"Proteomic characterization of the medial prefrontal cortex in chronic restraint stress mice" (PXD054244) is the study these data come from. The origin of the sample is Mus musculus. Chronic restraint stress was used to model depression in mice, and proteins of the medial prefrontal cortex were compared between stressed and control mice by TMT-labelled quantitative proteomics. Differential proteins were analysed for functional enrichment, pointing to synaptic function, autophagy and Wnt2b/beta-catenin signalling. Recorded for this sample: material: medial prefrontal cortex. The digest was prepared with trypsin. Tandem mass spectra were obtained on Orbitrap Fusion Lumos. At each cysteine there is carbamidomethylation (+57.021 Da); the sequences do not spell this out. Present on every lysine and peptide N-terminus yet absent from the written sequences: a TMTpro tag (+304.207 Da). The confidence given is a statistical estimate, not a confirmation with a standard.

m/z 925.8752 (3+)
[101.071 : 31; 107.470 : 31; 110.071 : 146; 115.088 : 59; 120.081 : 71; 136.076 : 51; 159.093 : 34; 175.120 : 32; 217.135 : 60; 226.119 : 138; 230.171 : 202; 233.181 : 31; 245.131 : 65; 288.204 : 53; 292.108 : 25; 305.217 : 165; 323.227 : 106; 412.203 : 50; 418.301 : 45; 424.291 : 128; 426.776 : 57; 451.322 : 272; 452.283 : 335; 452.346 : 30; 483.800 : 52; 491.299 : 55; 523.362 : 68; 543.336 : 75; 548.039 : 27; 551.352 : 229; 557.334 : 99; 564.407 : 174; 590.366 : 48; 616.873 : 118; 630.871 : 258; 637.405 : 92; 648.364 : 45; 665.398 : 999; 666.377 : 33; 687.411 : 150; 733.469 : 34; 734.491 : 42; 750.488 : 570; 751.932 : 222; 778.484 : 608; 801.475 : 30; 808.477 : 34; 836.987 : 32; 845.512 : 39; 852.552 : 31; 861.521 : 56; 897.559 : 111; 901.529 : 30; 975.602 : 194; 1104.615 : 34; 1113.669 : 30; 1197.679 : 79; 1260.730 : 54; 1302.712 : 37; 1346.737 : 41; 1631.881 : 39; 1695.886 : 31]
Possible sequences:
- KDNFFIELGQPQWLK (99%)
PTMs: only the fixed ones | Elemental formula: C113[13C]21H206N24[15N]6O32 | Theoretical neutral mass: 2774.5941 Da | Error: +3.5 ppm | Share of listed intensity explained: 37% | Bonds covered: 12 of 14 | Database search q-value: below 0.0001 | Measured neutral mass: 2774.604 Da | Order not shown by the fragments: K1-D2, P11-Q12
Fragment ions: 451.322 y1 +K; 564.407 y2 +L; 750.488 y3 +W; 975.602 y5 +PQ; 852.552 b2 +KD; 426.776 b2++; 483.800 b3++ +N; 1113.669 b4 +F; 557.334 b4++; 1260.730 b5 +F; 630.871 b5++; 687.411 b6++ +I; 751.932 b7++ +E; 808.477 b8++ +L; 836.987 b9++ +G; 861.521 y4-NH3; 412.203 int(PQW); 101.071 immonium Q; 120.081 immonium F; 159.093 immonium W; 305.217 cleaved tag